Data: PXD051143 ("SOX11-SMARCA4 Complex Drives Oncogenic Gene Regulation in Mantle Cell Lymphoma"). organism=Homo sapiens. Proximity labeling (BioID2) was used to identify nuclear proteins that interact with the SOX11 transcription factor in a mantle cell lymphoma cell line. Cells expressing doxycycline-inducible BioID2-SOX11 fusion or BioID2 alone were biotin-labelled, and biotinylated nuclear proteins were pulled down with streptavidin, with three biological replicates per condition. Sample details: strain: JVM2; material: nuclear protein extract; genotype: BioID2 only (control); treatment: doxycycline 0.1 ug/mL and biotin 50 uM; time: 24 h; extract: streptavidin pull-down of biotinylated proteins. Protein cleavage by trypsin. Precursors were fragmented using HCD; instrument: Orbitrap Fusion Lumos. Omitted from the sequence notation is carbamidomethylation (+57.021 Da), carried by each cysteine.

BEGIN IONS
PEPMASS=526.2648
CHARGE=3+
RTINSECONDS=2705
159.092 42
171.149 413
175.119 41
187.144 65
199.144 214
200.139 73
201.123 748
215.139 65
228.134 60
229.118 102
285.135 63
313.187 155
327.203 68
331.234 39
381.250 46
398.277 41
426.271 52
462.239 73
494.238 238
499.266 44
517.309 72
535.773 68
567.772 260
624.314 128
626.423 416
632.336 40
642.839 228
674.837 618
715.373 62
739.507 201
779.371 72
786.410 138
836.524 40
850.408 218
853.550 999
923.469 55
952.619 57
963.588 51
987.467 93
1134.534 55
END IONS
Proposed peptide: DITLFHAM[Oxidation]DTLQR (prob. 0.99)
Modified residues: oxidation on M8
Elemental formula: C68H109N19O22S
Precursor error: +0.7 ppm
Matched intensity: 54%
Bonds covered: 9 of 12
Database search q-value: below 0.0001
Fragment ions: {"201.12": "a2", "674.84": "y11^2", "567.77": "y9^2", "494.24": "y8^2", "642.84": "y11-64^2", "850.41": "y7", "786.41": "y7-64", "624.31": "y10^2", "229.12": "b2", "987.47": "y8", "462.24": "y8-64^2", "517.31": "y4", "779.37": "y6", "535.77": "y9-64^2", "187.14": "IT-28 internal", "215.14": "IT internal", "285.14": "FH internal", "715.37": "y6-64", "1134.53": "y9", "923.47": "y8-64", "499.27": "TLFH internal", "175.12": "y1", "632.34": "y5"}